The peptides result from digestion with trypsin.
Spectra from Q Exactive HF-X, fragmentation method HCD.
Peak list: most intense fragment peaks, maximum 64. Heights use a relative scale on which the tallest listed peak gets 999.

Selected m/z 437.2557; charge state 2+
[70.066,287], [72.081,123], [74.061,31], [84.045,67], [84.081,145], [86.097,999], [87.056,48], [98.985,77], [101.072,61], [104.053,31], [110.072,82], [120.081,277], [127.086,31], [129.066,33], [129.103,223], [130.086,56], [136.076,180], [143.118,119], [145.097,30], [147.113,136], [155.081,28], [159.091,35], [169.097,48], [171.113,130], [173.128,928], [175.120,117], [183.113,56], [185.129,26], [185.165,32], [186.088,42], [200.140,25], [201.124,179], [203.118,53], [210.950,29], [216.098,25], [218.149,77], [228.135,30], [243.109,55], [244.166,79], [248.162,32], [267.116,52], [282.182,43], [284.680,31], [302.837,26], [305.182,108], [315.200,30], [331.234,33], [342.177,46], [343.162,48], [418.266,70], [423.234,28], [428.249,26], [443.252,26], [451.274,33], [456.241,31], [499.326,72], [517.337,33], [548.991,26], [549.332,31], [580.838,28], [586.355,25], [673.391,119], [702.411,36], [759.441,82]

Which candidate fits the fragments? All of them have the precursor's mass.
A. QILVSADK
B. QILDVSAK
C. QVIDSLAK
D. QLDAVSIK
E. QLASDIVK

C
Series b and y, matched ions: 1 for A, 3 for B, 6 for C, 2 for D and 1 for E.

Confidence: 0.98
Marked peaks:
- y1, 147.113
- y2, 218.149
- y3, 331.234
- y4, 418.266
- b2, 228.135
- b4, 456.241
- y1-18, 129.103
- y1-17, 130.086
- y2-17, 201.124
- a1, 101.072
- a2, 200.140
- precursor-18^2, 428.249
- imm(V), 72.081
- imm(Q-17), 84.045
- imm(K-17), 84.081
- imm(L/I), 86.097
Probable second peptide in the scan: LGGQVLGTK (2+, m/z 436.76): b2 171.113, y2 248.162, y3 305.182, y5 517.337, y7 702.411, y8 759.441